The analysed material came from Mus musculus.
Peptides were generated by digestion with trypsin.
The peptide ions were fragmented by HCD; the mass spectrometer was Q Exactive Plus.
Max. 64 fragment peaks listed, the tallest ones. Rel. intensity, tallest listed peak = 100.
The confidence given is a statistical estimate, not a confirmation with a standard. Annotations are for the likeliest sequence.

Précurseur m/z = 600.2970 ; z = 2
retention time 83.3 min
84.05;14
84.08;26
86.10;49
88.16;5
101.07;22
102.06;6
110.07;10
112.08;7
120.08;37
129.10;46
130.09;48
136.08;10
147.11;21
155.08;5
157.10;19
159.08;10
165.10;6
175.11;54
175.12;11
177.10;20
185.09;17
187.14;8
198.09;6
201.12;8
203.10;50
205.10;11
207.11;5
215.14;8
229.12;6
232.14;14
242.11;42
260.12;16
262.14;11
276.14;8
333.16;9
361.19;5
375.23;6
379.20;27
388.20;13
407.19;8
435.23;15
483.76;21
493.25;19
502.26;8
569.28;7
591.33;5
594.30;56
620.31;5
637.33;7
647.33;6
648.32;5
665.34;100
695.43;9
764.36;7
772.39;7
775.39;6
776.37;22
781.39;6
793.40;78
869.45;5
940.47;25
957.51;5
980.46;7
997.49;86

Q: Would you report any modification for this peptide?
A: Modifications to report: none.

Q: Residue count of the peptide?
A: Its length is 11 residues.

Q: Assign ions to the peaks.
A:
  175.12 y1 +R
  232.14 y2 +G
  493.25 y4 +NF
  594.30 y5 +T
  665.34 y6 +A
  793.40 y7 +Q
  940.47 y8 +F
  997.49 y9 +G
  203.10 b2 +TT
  260.12 b3 +G
  407.19 b4 +F
  647.33 y6-H2O
  775.39 y7-H2O
  776.37 y7-NH3
  388.20 y7-H2O++
  980.46 y9-NH3
  185.09 b2-H2O
  242.11 b3-H2O
  175.11 a2
  159.08 internal-TG
  177.10 internal-GF-CO
  205.10 internal-GF
  276.14 internal-FQ
  333.16 internal-GFQ
  84.05 Imm-Q-NH3
  101.07 Imm-Q
  120.08 Imm-F

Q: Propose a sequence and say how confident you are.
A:
  TTGFQATNFGR | 99%

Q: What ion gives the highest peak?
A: m/z 665.34 = y6; the last 6 residues (ATNFGR), charge 1+.

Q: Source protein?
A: Deoxyhypusine synthase (Dhps, Q3TXU5), residues 51 to 61.

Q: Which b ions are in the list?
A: b2, b3 and b4.